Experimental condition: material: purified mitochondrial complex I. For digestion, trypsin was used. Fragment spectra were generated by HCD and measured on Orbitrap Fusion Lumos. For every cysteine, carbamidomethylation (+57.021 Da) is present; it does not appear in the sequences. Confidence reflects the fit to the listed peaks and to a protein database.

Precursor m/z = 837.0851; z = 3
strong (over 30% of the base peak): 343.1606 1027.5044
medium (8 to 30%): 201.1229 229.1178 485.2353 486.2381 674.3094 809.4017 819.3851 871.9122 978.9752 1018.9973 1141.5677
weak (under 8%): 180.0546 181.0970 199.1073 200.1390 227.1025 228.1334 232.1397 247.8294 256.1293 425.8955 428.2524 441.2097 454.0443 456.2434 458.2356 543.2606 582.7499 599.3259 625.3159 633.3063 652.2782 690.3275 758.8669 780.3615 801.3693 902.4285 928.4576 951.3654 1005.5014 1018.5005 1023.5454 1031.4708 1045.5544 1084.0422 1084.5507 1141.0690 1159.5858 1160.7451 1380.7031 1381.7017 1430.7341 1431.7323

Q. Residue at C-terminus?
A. Arginine, written R.

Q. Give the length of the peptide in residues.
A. The peptide is 22 residues long.

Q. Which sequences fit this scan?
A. DINLPTLPETRLDEIDSEPEGR (very high, 99%)

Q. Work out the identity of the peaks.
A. 181.0970 (y(3)^2), 199.1073 (int. PT), 200.1390 (int. IN-CO), 201.1229 (a(2)), 227.1025 (int. PE), 228.1334 (int. IN), 229.1178 (b(2)), 232.1397 (y(2)), 343.1606 (b(3)), 428.2524 (a(4)), 441.2097 (y(4)-NH3), 456.2434 (b(4)), 458.2356 (y(4)), 674.3094 (y(6)), 758.8669 (y(13)^2), 871.9122 (y(15)^2), 902.4285 (y(8)), 928.4576 (y(16)^2), 978.9752 (y(17)^2), 1018.5005 (y(18)-H2O^2), 1018.9973 (y(18)-NH3^2), 1027.5044 (y(18)^2), 1031.4708 (y(9)), 1084.0422 (y(19)^2), 1084.5507 (y(19)^2 isotope), 1141.0690 (y(20)^2), 1141.5677 (y(20)^2 isotope)

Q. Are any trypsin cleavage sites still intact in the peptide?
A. 1, located after R11.

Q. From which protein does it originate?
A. Bud site selection protein (CTHT_0035890, G0S724, Chaetomium thermophilum), residues 359 to 380.